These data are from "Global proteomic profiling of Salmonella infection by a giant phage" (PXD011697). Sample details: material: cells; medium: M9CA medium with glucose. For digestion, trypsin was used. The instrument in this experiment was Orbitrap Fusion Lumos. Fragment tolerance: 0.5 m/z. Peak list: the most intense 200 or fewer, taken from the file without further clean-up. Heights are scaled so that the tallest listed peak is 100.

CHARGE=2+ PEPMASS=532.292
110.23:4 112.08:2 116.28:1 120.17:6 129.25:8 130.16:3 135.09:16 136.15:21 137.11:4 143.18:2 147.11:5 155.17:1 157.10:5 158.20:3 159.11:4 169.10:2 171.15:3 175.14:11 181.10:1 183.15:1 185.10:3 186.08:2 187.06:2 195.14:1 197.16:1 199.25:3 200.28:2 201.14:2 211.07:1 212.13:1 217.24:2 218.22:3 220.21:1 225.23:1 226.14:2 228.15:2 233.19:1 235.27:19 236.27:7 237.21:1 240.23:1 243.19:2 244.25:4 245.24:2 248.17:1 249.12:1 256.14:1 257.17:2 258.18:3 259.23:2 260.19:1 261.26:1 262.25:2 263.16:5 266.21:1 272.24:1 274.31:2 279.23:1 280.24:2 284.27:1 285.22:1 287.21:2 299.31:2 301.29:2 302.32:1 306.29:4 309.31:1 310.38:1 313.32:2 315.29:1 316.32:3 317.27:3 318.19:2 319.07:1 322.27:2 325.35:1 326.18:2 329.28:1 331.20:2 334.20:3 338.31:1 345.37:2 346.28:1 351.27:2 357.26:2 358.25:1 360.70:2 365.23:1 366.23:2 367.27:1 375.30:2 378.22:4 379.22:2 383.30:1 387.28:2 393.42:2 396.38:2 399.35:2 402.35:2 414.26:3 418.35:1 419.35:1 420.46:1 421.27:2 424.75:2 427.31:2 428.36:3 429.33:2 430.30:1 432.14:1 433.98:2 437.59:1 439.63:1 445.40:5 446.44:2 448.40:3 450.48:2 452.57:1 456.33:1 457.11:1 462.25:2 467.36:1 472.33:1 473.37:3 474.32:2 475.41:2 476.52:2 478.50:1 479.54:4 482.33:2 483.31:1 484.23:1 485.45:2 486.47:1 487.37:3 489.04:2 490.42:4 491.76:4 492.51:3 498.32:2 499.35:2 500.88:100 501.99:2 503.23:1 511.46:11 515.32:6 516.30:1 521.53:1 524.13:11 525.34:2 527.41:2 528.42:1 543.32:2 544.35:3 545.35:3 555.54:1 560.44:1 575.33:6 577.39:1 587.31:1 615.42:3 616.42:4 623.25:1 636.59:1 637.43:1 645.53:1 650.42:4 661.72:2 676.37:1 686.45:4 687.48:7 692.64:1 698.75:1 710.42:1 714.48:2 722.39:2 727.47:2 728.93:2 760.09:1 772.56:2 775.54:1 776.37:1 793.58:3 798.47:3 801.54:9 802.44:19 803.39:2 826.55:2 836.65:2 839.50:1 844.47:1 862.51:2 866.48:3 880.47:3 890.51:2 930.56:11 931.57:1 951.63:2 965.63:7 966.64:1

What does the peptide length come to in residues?
10 residues.

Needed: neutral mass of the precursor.
1062.569 Da, from (m/z − 1.00728) × 2.

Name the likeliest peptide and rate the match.
VYDAAVQGLK
Confidence in the match: 99%

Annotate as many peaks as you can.
147.11 (y1) | 317.27 (y3) | 445.40 (y4) | 544.35 (y5) | 615.42 (y6) | 686.45 (y7) | 801.54 (y8) | 263.16 (b2) | 378.22 (b3) | 243.19 (y2-NH3) | 235.27 (a2) | 524.13 (prec-NH3++) | 136.15 (imm Y)